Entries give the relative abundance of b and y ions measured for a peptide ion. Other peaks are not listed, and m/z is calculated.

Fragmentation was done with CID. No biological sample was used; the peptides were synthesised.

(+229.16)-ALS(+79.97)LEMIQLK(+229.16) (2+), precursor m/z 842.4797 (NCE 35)
301.207 Th / 22 <b1>; 376.276 Th / 64 <y1>; 414.291 Th / 44 <b2>; 489.360 Th / 49 <y2>; 581.290 Th / 4 <b3>
617.418 Th / 76 <y3>; 635.838 Th / 3 <y8(2+)>; 692.380 Th / 5 <y9(2+)>; 694.374 Th / 16 <b4>; 730.502 Th / 65 <y4>
823.416 Th / 47 <b5>; 861.543 Th / 81 <y5>; 954.457 Th / 27 <b6>; 990.586 Th / 61 <y6>; 1067.541 Th / 49 <b7>
1103.670 Th / 100 <y7>; 1195.599 Th / 23 <b8>; 1270.668 Th / 27 <y8>; 1308.684 Th / 30 <b9>; 1383.752 Th / 8 <y9>

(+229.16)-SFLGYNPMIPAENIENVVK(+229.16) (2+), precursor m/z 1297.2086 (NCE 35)
376.276 Th / 2 <y1>; 464.271 Th / 3 <b2>; 475.344 Th / 4 <y2>; 574.413 Th / 1 <y3>; 577.355 Th / 6 <b3>
634.376 Th / 7 <b4>; 688.456 Th / 5 <y4>; 797.440 Th / 12 <b5>; 817.498 Th / 4 <y5>; 911.482 Th / 39 <b6>
930.582 Th / 2 <y6>; 1008.535 Th / 3 <b7>; 1044.625 Th / 6 <y7>; 1139.111 Th / 2 <y18(2+)>; 1139.576 Th / 25 <b8>
1173.668 Th / 3 <y8>; 1244.705 Th / 1 <y9>; 1252.660 Th / 75 <b9>; 1341.758 Th / 100 <y10>; 1420.750 Th / 2 <b11>
1454.842 Th / 9 <y11>; 1549.792 Th / 4 <b12>; 1585.882 Th / 2 <y12>; 1663.835 Th / 1 <b13>; 1682.935 Th / 35 <y13>
1776.919 Th / 2 <b14>; 1796.978 Th / 10 <y14>; 1905.962 Th / 1 <b15>; 1960.041 Th / 2 <y15>

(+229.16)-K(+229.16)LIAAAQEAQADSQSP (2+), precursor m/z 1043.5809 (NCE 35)
587.428 Th / 5 <b1>; 642.408 Th / 9 <b8(2+)>; 677.927 Th / 9 <b9(2+)>; 700.512 Th / 4 <b2>; 732.316 Th / 2 <y7>
741.956 Th / 21 <b10(2+)>; 777.474 Th / 13 <b11(2+)>; 803.353 Th / 1 <y8>; 813.596 Th / 9 <b3>; 834.988 Th / 67 <b12(2+)>
878.504 Th / 18 <b13(2+)>; 884.633 Th / 9 <b4>; 932.396 Th / 3 <y9>; 942.533 Th / 47 <b14(2+)>; 955.670 Th / 11 <b5>
986.049 Th / 100 <b15(2+)>; 1026.708 Th / 11 <b6>; 1154.766 Th / 7 <b7>; 1283.809 Th / 11 <b8>; 1354.846 Th / 9 <b9>
1482.904 Th / 6 <b10>; 1553.942 Th / 3 <b11>; 1668.969 Th / 3 <b12>; 1756.000 Th / 1 <b13>

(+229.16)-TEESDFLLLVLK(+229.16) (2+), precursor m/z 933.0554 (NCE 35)
331.218 Th / 5 <b1>; 376.276 Th / 35 <y1>; 460.260 Th / 15 <b2>; 489.360 Th / 49 <y2>; 588.428 Th / 37 <y3>
589.303 Th / 27 <b3>; 638.908 Th / 1 <y9(2+)>; 676.335 Th / 8 <b4>; 701.512 Th / 38 <y4>; 791.362 Th / 100 <b5>
814.596 Th / 30 <y5>; 938.430 Th / 28 <b6>; 1051.515 Th / 58 <b7>; 1074.749 Th / 55 <y7>; 1164.599 Th / 60 <b8>
1189.776 Th / 7 <y8>; 1276.808 Th / 18 <y9>; 1277.683 Th / 53 <b9>; 1376.751 Th / 31 <b10>; 1405.850 Th / 10 <y10>
1489.835 Th / 11 <b11>; 1534.893 Th / 6 <y11>